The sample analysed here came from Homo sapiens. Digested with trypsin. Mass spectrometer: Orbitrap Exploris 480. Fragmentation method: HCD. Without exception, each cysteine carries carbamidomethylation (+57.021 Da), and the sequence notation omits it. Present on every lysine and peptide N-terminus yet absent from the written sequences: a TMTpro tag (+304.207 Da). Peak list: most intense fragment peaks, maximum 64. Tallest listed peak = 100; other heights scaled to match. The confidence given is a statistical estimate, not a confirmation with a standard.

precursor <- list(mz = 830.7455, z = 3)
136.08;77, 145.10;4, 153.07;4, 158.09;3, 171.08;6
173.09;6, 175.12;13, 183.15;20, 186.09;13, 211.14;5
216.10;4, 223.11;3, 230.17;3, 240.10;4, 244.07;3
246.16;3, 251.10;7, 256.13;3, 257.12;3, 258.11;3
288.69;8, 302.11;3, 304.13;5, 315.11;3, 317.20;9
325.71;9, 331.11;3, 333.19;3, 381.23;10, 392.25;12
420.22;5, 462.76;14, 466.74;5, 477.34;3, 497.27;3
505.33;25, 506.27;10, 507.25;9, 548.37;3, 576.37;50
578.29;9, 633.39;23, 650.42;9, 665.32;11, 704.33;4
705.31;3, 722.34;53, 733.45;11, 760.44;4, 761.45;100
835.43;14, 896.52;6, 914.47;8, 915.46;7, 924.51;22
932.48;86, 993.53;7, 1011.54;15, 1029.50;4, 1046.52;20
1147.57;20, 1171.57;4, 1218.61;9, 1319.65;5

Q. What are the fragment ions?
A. 175.12 is y1+, 246.16 is y2+, 333.19 is y3+, 420.22 is y4+, 507.25 is y5+, 578.29 is y6+, 665.32 is y7+, 722.34 is y8+, 835.43 is y9+, 932.48 is y10+, 466.74 is y10++, 1046.52 is y11+, 1147.57 is y12+, 1218.61 is y13+, 1319.65 is y14+, 392.25 is b1+, 505.33 is b2+, 576.37 is b3+, 633.39 is b4+, 761.45 is b5+, 924.51 is b6+, 1011.54 is b7+, 1171.57 is b8+, 158.09 is y1-NH3+, 704.33 is y8-H2O+, 705.31 is y8-NH3+, 914.47 is y10-H2O+, 915.46 is y10-NH3+, 1029.50 is y11-NH3+, 993.53 is b7-H2O+, 477.34 is a2+, 548.37 is a3+, 733.45 is a5+, 896.52 is a6+, 145.10 is TA-CO internal, 173.09 is TA internal, 183.15 is PI-CO internal, 186.09 is GQ internal, 211.14 is PI internal, 216.10 is TN internal, 223.11 is YS-CO internal, 251.10 is YS internal, 257.12 is AGQ internal, 136.08 is Y immonium

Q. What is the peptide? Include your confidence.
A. SLAGQYSCTATNPIGSASSSAR
Confidence: 99%

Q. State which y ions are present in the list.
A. y1, y2, y3, y4, y5, y6, y7, y8, y9, y10, y11, y12, y13 and y14.

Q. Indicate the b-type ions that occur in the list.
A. b1, b2, b3, b4, b5, b6, b7 and b8.

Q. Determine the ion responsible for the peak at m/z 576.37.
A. m/z: 576.37 | Ion: b3+ | Description: the first 3 residues (SLA), charge 1+